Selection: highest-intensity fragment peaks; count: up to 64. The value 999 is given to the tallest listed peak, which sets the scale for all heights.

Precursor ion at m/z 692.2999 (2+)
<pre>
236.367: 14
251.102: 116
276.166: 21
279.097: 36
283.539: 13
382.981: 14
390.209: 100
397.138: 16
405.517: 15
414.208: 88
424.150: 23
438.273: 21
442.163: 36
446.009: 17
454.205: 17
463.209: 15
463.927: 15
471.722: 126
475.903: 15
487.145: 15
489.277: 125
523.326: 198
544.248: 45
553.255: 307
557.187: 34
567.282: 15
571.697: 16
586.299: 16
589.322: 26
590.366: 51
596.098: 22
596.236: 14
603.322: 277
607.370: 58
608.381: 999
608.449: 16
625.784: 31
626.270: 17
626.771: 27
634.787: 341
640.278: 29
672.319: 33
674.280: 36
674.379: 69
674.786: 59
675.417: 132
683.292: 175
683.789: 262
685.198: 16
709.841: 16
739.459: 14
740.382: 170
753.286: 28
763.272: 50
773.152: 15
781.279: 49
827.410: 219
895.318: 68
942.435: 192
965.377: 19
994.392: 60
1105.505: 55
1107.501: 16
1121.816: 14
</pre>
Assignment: DYYDSHNVNTR
Est. probability: 99%
PTMs: none
Monoisotopic mass: 1382.5851 Da
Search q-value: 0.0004
Ions assigned:
y2 +TR 276.166
y3 +N 390.209
y4 +V 489.277
y5 +N 603.322
y6 +H 740.382
y7 +S 827.410
y7²⁺ 414.208
y8 +D 942.435
y8²⁺ 471.722
y9 +Y 1105.505
y9²⁺ 553.255
y10²⁺ +Y 634.787
b2 +DY 279.097
b3 +Y 442.163
b4 +D 557.187
b6 +SH 781.279
b7 +N 895.318
b8 +V 994.392
y5-NH3 586.299
y8-NH3²⁺ 463.209
y9-H2O²⁺ 544.248
y10-H2O²⁺ 625.784
y10-NH3²⁺ 626.270
b3-H2O 424.150
b6-H2O 763.272
b10-H2O²⁺ 596.236
a2 251.102
a6 753.286
prec-H2O²⁺ 683.292
prec-NH3²⁺ 683.789

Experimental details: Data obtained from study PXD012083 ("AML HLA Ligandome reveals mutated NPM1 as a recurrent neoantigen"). Sample species: Homo sapiens. A protease was not used on the sample before the peptides were measured. Peptide fragmentation: CID.